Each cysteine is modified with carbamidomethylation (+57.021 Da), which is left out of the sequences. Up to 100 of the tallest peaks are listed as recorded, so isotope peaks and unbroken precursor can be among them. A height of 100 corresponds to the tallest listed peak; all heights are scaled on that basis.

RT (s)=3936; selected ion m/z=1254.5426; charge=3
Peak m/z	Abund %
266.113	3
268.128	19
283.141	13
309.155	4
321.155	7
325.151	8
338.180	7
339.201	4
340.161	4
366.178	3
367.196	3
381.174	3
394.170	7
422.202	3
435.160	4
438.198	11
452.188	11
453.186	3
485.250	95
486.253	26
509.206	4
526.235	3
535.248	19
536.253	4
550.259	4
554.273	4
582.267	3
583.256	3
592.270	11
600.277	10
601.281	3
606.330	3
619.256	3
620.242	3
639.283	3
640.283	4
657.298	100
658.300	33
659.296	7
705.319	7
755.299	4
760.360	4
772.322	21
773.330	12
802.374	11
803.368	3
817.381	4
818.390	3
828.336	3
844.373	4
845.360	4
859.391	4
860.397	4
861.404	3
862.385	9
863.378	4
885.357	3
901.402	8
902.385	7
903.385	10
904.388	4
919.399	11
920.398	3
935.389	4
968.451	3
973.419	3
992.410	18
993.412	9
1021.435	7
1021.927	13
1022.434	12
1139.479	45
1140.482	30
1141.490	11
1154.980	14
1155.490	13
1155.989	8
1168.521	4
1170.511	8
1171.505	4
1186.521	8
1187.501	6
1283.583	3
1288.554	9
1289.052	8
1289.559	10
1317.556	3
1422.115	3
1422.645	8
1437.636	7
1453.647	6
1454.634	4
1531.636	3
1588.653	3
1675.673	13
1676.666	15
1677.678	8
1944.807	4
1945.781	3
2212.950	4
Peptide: GP[Oxidation]QGH[Oxidation]QGPAGP[Oxidation]PGPP[Oxidation]GP[Oxidation]PGPP[Oxidation]GVSGGGYDFGYDGDFYR (confidence 35%); another sequence or form (confidence 65%)
Measured neutral mass: 3760.606 Da
Identified fragments: 657.298: y5; 485.250: y3; 1139.479: y9; 658.300: y5 13C; 1140.482: y9 13C; 486.253: y3 13C; 772.322: y6; 535.248: internal P[Oxidation]PGPP[Oxidation]G; 268.128: internal GP[Oxidation]P; 992.410: y8; 1676.666: y15 13C; 1154.980: y22²⁺; 283.141: internal QGP; 1155.490: y22²⁺ 13C; 1021.927: y19²⁺ 13C; 1675.673: y15; 773.330: y6 13C; 1022.434: y19²⁺ 13C2; 452.188: internal P[Oxidation]QGH[Oxidation]; 919.399: b10; 438.198: internal P[Oxidation]GP[Oxidation]PG; 1141.490: y9 13C2; 600.277: y4; 1289.559: y25²⁺ 13C2; 862.385: b9; 1288.554: y25²⁺; 993.412: y8 13C; 1289.052: y25²⁺ 13C; 1155.989: y22²⁺ 13C2; 1677.678: y15 13C2; 325.151: internal GP[Oxidation]PG; 901.402: b10-H2O; 1186.521: b13; 338.180: y2; 902.385: b10-NH3; 321.155: y2-NH3; 1021.435: y19²⁺; 1453.647: b16; 755.299: y6-NH3; 536.253: internal P[Oxidation]PGPP[Oxidation]G 13C; 935.389: y7; 1944.807: y18; 509.206: b5; 844.373: b9-H2O; 1168.521: b13-H2O; 845.360: b9-NH3; 639.283: y5-H2O; 582.267: y4-H2O; 920.398: b10 13C; 583.256: y4-NH3; 1422.115: y28²⁺; 1588.653: y14; 620.242: b6-NH3; 619.256: b6-H2O; 1283.583: b14; 601.281: y4 13C; 367.196: internal PP[Oxidation]GV; 422.202: internal PGPP[Oxidation]G; 381.174: internal PP[Oxidation]GP[Oxidation]

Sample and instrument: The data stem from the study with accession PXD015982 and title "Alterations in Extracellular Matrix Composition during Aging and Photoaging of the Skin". Origin (species): Homo sapiens. Recorded for this sample: material: skin, inner arm (sun-protected); extract: insoluble ECM fraction (CNBr digest). Digestion enzyme: trypsin. Analysis was carried out on LTQ Orbitrap Velos.